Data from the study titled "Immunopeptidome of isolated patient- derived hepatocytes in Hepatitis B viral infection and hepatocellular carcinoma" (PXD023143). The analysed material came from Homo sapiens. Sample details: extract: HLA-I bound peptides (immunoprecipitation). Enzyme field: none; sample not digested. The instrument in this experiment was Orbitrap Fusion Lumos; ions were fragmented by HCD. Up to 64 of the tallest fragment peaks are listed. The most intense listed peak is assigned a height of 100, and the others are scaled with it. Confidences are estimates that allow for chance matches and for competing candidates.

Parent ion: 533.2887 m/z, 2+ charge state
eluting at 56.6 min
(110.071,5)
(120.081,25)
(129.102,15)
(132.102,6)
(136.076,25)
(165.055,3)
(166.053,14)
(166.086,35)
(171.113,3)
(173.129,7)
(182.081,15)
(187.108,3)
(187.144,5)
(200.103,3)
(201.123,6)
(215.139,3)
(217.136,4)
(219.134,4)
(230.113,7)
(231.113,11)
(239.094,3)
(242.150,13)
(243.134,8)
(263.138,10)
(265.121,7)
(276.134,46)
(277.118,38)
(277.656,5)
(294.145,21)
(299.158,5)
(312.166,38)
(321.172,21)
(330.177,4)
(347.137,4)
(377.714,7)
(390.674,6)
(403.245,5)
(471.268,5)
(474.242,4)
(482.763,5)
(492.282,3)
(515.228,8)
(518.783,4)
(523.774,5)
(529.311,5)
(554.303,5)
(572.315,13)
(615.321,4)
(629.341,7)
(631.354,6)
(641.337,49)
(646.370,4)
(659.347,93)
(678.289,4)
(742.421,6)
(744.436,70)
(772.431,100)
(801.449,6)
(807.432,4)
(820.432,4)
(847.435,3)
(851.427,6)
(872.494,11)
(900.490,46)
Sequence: RVTNTSIQF (99%)
PTMs: none
Elemental formula: C46H76N14O15
Calculated mass: 1064.5615 Da
Error: +1.3 ppm
Explained intensity: 68%
Bond coverage: 5 of 8
Protein: Patatin-like phospholipase domain-containing protein 2 (PNPLA2, Q96AD5)
Protein's organism: Homo sapiens
Neutral mass: 1064.563 Da
Residues whose order the peaks leave open: R1-N4
Interpreted peaks: y1 166.086 | y2 294.145 | b4 471.268 | b5 572.315 | b6 659.347 | b6^2 330.177 | b7 772.431 | b8 900.490 | y2-H2O 276.134 | y2-NH3 277.118 | b5-H2O 554.303 | b5-H2O^2 277.656 | b6-H2O 641.337 | b6-H2O^2 321.172 | b7-H2O^2 377.714 | a6 631.354 | a7 744.436 | a8 872.494 | int. VT-CO 173.129 | int. VT 201.123 | int. IQ 242.150 | imm(F) 120.081